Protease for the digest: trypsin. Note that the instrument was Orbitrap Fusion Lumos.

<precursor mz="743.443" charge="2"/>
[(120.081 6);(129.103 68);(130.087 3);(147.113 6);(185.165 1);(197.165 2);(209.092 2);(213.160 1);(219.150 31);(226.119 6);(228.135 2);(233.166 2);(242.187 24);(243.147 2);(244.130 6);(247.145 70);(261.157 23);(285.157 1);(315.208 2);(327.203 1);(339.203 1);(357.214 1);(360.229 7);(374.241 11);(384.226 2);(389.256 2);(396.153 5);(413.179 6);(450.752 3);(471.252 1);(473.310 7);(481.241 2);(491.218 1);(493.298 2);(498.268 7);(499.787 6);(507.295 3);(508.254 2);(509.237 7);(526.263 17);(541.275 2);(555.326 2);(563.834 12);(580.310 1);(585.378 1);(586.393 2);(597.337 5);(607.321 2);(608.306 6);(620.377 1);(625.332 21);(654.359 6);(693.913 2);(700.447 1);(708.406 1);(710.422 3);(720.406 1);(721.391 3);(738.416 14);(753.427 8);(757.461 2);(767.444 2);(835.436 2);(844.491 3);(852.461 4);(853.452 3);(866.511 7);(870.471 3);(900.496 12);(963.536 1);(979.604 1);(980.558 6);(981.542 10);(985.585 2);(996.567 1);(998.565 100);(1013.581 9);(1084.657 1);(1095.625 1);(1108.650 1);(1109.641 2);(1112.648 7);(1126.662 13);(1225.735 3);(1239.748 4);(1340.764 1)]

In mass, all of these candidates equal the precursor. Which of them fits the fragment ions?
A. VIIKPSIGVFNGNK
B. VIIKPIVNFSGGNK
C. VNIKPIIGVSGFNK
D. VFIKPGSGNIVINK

Choice D (VFIKPGSGNIVINK).

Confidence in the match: almost certain
Peak annotations:
ion	m/z
y10	998.565
b2	247.145
y1-H2O	129.103
a2	219.150
internal IK	242.187
y2	261.157
internal PGSGNI	526.263
y11	1126.662
y11^2	563.834
b9	900.496
y3	374.241
y10-NH3	981.542
b10	1013.581
b3	360.229
b11	1112.648
y4	473.310
Imm-F	120.081
y10^2	499.787
y2-NH3	244.130
y1	147.113
internal PGSGN	413.179
y10-H2O	980.558
y12	1239.748
b12	1225.735
b9^2	450.752
b10^2	507.295
y8	844.491
y1-NH3	130.087
internal NI	228.135
y2-H2O	243.147
y7	757.461
y11-NH3	1109.641
y5	586.393
internal GNIV	384.226
a10	985.585
internal FIK	389.256
y13^2	693.913
y11-NH3^2	555.326
internal IV	213.160
b5	585.378
internal IV-CO	185.165
y3-NH3	357.214
y11-H2O	1108.650
internal NIV	327.203
y12^2	620.377
b11-NH3	1095.625
internal GNI	285.157
a11	1084.657